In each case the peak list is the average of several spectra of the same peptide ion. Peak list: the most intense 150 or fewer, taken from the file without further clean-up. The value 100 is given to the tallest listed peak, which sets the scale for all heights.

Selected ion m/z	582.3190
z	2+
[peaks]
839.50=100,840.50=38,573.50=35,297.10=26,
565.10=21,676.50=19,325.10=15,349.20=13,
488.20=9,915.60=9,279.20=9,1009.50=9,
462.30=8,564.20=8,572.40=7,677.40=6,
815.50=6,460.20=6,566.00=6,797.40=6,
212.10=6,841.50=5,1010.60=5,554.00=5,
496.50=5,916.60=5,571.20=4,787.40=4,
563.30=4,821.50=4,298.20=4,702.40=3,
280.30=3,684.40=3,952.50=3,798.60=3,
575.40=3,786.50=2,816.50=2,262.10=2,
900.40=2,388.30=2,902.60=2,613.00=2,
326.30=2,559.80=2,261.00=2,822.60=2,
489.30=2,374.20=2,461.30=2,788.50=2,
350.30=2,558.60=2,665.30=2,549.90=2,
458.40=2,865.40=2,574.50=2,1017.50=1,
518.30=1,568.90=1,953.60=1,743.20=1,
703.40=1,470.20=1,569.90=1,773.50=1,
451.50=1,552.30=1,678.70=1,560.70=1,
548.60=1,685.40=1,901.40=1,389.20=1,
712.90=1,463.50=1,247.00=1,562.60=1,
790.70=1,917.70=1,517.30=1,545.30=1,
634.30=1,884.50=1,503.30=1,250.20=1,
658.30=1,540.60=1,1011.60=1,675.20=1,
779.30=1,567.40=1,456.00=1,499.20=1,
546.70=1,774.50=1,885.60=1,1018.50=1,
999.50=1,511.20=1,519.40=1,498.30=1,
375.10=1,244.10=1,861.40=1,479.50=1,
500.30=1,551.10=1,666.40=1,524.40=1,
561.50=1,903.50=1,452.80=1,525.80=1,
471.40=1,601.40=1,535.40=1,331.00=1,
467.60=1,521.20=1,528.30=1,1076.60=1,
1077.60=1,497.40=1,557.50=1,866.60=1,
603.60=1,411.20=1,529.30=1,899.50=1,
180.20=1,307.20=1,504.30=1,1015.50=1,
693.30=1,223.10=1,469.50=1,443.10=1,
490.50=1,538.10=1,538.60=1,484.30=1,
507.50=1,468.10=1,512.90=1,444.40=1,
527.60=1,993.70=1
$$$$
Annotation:
262.10 → y2 +DK
349.20 → y3 +S
462.30 → y4 +L
575.40 → y5 +L
676.50 → y6 +T
839.50 → y7 +Y
952.50 → y8 +I
1009.50 → y9 +G
554.00 → y10²⁺ +P
212.10 → b3 +GPG
325.10 → b4 +I
488.20 → b5 +Y
702.40 → b7 +TL
815.50 → b8 +L
902.60 → b9 +S
279.20 → y5-H2O²⁺
821.50 → y7-H2O
684.40 → b7-H2O
797.40 → b8-H2O
297.10 → a4
573.50 → prec-H2O²⁺
350.30 → y3+i
489.30 → b5+i
677.40 → y6+i
685.40 → b7-H2O+i
703.40 → b7+i
798.60 → b8-H2O+i
816.50 → b8+i
822.60 → y7-H2O+i
840.50 → y7+i
903.50 → b9+i
953.60 → y8+i
1010.60 → y9+i
Proposed sequence: GPGIYTLLSDK
Match confidence: almost certain, 99%
Modified residues: none; Matched intensity: 63%; Bonds covered: 9 of 10; Residues the ladder does not order: D10-K11

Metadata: Biological source: Rattus norvegicus. Fragment ions were generated by CID. Fragment m/z values are accurate only to about 0.5.